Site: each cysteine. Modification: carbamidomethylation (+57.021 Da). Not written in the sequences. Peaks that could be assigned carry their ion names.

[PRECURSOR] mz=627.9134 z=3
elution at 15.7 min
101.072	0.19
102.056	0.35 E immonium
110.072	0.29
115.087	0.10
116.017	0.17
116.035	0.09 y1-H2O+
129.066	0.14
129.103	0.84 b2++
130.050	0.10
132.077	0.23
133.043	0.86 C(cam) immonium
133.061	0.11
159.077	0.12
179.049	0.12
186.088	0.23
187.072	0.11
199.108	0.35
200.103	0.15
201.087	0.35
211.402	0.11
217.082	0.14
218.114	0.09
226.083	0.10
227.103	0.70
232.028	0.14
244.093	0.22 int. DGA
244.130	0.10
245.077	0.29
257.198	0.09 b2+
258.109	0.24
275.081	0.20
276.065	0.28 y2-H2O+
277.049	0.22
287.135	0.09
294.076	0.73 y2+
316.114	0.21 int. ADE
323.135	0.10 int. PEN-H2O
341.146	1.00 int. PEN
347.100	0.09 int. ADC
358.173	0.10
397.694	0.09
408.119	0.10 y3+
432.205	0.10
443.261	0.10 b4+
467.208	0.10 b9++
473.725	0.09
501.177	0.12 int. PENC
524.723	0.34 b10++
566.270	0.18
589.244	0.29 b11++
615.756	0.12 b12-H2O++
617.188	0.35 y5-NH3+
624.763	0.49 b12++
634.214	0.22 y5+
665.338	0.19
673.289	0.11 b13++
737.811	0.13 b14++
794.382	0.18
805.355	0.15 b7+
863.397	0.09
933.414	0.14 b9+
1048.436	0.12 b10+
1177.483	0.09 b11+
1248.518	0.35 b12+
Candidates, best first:
* KKADCSDGADEAPENCD | very high, 99%
Error: +1.6 ppm
Matched intensity: 57%
Backbone bonds with an ion: 10 of 16
Order taken from the database: A3-D4, C5-D7, G8-A9, C16-D17

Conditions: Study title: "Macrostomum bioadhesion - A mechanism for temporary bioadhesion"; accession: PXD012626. Biological source: Macrostomum lignano. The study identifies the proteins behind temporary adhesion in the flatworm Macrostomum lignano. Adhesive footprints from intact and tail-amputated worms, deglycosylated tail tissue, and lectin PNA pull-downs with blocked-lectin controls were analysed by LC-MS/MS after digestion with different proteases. Digestion enzyme: Lys-N. Instrument: Q Exactive (fragmentation by HCD).